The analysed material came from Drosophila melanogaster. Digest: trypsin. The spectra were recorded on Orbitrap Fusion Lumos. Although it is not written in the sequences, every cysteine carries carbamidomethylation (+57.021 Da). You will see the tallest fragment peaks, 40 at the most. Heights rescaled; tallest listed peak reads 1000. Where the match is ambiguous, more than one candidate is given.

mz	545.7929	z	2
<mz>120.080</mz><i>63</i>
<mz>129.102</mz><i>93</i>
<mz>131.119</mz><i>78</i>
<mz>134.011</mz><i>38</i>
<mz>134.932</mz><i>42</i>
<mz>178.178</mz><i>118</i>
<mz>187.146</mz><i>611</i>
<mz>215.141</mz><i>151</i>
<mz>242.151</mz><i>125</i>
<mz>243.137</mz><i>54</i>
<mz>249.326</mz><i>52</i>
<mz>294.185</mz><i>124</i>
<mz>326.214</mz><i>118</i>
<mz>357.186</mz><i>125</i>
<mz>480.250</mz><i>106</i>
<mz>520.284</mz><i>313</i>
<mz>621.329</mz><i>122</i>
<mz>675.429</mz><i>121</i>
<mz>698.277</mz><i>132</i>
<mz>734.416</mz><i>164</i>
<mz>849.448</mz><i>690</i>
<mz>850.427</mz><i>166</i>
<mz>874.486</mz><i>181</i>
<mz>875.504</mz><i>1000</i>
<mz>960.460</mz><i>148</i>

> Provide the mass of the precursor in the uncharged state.
1089.571 Da, which is the difference m/z − 1.00728 multiplied by 2.

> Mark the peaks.
y(2) +FK	294.19
y(4) +PE	520.28
y(5) +T	621.33
y(6) +I	734.42
y(7) +D	849.45
b(2) +LQ	242.15
b(3) +D	357.19
y(1)-H2O	129.10
y(8)-H2O++	480.25
imm F	120.08

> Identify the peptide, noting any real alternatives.
LQDITPEFK
Confidence in the match: 99%
Close rivals: none

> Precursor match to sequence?
The calculated m/z is 545.7926, so the error is +0.6 ppm.

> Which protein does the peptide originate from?
Atlastin (atl, Q9VC57), residues 261 to 269.

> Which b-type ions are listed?
b2 and b3.

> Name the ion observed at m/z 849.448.
m/z: 849.448 | Ion: y(7) | Description: the last 7 residues (DITPEFK), charge 1+